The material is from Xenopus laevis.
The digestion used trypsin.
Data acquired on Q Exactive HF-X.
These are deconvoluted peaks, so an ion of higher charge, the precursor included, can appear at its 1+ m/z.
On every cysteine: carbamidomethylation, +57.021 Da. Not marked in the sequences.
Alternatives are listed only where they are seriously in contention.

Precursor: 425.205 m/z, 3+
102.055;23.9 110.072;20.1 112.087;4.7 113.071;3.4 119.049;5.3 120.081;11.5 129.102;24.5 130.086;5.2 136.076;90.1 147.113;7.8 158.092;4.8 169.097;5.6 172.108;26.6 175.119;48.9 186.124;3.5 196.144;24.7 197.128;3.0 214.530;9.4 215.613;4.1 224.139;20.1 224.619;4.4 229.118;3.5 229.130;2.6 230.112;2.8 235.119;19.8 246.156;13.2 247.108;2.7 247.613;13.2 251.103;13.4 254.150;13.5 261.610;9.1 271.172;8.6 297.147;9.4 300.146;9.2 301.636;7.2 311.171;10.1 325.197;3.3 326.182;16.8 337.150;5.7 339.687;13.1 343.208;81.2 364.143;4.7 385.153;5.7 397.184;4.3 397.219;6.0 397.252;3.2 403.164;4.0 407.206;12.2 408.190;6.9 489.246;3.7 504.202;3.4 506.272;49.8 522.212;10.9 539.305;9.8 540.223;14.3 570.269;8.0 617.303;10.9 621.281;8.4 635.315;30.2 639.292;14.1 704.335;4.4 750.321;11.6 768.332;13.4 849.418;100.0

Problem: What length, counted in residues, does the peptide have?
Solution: Its length is 11 residues.

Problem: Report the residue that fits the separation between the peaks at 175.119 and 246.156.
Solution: They sit 71.037 apart, and that matches alanine (A) (residue mass 71.037).

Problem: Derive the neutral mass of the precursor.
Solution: From (m/z − 1.00728) × 3 we get 1272.593 Da.

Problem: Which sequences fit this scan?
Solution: {"HPM(+15.99)GTVEYPAR": "99%"}

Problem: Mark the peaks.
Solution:
  136.076 imm. Y
  343.208 y3+
  506.272 y4+
  175.119 y1+
  635.315 y5+
  172.108 y3++
  102.055 imm. E
  110.072 imm. H
  235.119 b2+
  326.182 y3-NH3+
  540.223 b5+
  639.292 b6+
  768.332 b7+
  246.156 y2+
  750.321 b7-H2O+
  522.212 b5-H2O+
  617.303 y5-H2O+
  261.610 b5-H2O++
  621.281 b6-H2O+
  169.097 PA internal
  158.092 y1-NH3+
  112.087 imm. R-NH3
  364.143 b3-H2O+
  704.335 b7-CH4SO+
  403.164 PM(+15.99)GT internal
  489.246 y4-NH3+
  229.118 VE internal
  325.197 y3-H2O+
  229.130 y2-NH3+